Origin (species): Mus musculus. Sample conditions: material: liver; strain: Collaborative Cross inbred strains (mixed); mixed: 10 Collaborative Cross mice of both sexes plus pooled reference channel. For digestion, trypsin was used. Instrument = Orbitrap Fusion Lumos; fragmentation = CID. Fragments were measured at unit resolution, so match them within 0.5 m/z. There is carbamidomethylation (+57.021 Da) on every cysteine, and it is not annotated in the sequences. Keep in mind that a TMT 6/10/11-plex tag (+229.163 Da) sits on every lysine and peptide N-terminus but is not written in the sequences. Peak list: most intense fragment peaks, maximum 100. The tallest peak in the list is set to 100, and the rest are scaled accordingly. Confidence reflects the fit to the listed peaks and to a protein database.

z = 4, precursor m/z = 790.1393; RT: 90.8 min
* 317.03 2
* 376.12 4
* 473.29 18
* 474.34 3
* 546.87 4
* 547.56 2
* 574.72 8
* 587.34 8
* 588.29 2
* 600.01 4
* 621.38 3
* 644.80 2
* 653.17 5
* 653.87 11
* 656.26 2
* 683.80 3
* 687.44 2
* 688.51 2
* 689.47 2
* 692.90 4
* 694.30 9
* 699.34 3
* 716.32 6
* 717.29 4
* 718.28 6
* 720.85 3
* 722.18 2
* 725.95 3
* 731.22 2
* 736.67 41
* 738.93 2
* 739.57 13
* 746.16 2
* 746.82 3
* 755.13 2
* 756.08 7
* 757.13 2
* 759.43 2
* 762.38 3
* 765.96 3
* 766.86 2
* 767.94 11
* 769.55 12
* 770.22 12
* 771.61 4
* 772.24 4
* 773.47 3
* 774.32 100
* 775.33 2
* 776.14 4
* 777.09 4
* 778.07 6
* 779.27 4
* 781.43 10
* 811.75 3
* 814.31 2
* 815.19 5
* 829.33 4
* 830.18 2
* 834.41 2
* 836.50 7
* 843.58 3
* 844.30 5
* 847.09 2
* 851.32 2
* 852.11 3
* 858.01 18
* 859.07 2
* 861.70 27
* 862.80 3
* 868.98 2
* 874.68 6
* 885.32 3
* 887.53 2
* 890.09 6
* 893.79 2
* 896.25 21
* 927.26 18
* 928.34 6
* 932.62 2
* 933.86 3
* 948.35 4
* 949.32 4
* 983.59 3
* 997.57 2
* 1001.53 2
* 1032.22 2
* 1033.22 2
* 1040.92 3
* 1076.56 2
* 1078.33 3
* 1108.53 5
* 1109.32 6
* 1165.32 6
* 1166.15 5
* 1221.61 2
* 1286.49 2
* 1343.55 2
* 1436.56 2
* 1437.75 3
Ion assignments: none made
Call: none found
Precursor neutral mass: 3156.528 Da